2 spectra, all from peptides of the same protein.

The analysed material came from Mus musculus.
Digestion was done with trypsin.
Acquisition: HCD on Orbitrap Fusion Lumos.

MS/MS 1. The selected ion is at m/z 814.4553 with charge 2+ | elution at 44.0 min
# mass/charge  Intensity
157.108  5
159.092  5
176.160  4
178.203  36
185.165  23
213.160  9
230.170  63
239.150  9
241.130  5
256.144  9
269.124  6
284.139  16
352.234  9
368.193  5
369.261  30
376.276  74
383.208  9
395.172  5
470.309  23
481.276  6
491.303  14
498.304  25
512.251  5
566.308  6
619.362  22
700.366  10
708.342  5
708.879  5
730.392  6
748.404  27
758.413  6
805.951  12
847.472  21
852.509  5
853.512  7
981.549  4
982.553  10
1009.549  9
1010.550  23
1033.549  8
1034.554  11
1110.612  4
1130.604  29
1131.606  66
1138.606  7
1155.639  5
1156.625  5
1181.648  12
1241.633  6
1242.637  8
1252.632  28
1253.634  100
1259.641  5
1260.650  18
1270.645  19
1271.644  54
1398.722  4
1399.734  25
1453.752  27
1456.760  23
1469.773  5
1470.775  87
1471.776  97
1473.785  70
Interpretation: IVREPWVEQDK(+229.16)
Assignment confidence: 99%
Also possible: none
Peak annotations:
  376.276 y1
  230.170 whole tag
  369.261 b3
  1130.604 y7
  1252.632 b10
  748.404 y4
  498.304 b4
  470.309 a4
  185.165 a2
  619.362 y3
  847.472 y5
  491.303 y2
  383.208 int(PWV)
  352.234 b3-NH3
  1009.549 b8
  213.160 b2
  1033.549 y6
  1242.637 y8-H2O isotope
  481.276 b4-NH3
  730.392 y4-H2O
  1241.633 y8-H2O
  1259.641 y8
  159.092 imm. W
  512.251 int(EPWV)
  1398.722 y9-NH3
  981.549 a8

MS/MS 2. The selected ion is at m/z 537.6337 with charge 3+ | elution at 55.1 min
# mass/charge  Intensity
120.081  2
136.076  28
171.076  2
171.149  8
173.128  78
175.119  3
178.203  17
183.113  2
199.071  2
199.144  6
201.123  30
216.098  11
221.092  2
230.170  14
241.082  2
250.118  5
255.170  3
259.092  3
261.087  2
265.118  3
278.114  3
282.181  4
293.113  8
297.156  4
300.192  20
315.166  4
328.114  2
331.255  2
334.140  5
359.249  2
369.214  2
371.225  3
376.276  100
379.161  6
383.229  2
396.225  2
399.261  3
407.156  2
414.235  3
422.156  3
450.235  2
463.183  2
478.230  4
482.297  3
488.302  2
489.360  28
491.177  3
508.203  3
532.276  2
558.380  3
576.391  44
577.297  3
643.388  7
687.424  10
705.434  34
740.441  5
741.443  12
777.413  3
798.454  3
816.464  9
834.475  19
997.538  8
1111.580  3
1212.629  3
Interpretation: SIVVTNYEESIK(+229.16)
Assignment confidence: 99%
Also possible: none
Peak annotations:
  376.276 y1
  173.128 a2
  576.391 y3
  705.434 y4
  201.123 b2
  136.076 imm. Y
  489.360 y2
  300.192 b3
  834.475 y5
  230.170 whole tag
  216.098 int(TN)
  687.424 y4-H2O
  816.464 y5-H2O
  171.149 int(VV-CO)
  997.538 y6
  293.113 int(YE)
  199.144 int(VV)
  379.161 int(TNY)
  250.118 int(NY-CO)
  315.166 int(VTN)
  282.181 b3-H2O
  478.230 int(VTNY)
  297.156 int(VTN-H2O)
  278.114 int(NY)
  399.261 b4
  777.413 b7
  1111.580 y7
  265.118 int(YE-CO)
  558.380 y3-H2O
  1212.629 y8
  508.203 int(TNYE)
  259.092 int(EE)
  482.297 b5-H2O
  414.235 int(VVTN)
  422.156 int(YEE)
  407.156 int(NYE)
  359.249 y1-NH3
  241.082 int(EE-H2O)
  183.113 b2-H2O

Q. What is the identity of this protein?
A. 4-hydroxyphenylpyruvate dioxygenase (Hpd, P49429).

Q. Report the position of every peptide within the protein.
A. IVREPWVEQDK (117-127), SIVVTNYEESIK (226-237).

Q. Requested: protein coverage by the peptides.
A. The coverage comes to 23 of 393 residues, or 6%.